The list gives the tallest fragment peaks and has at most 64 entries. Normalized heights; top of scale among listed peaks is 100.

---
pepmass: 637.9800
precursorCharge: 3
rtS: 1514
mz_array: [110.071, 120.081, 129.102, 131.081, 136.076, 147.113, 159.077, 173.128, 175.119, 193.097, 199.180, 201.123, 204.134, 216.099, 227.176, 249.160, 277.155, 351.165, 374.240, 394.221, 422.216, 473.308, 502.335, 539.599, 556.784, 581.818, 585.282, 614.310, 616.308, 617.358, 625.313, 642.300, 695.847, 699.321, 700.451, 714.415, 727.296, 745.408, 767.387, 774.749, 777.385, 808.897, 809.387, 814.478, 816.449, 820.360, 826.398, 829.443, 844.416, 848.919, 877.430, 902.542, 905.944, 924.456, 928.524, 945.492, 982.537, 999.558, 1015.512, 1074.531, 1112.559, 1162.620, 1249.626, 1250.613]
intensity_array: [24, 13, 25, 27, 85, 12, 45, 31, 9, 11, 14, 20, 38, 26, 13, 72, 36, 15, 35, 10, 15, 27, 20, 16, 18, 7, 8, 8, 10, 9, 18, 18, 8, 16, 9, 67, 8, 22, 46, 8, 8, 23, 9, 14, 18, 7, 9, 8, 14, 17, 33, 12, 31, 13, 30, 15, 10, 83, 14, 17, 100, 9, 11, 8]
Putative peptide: TGGYGNIHPGEDPDLTIR
Probability: 0.99
Modifications: none
Formula: C82H126N24O29
Explained intensity: 44%
Bonds covered: 12 of 17
Species: Cellulophaga lytica
Measured neutral mass: 1910.918 Da
Order not shown by the fragments: G5-I7, G10-E11, L15-I17
Peak assignments: 1112.559: y10, 136.076: imm(Y), 714.415: y6, 767.387: y14++, 159.077: b2, 877.430: y16++, 905.944: y17++, 131.081: a2, 216.099: b3, 110.071: imm(H), 502.335: y4, 625.313: y11++, 556.784: y10++, 848.919: y15++, 422.216: int GNIH, 1015.512: y9, 1249.626: y11, 616.308: y11-H2O++, 175.119: y1, 617.358: y5, 829.443: y7

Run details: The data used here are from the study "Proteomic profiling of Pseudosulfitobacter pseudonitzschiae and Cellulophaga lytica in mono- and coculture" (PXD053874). Species in the dataset: Cellulophaga lytica and Pseudosulfitobacter pseudonitzschiae. Conditions of this sample: material: cells from agar colonies; medium: RMAR agar (1.2% agar). Protein cleavage by trypsin. Acquired on Orbitrap Exploris 480 with HCD.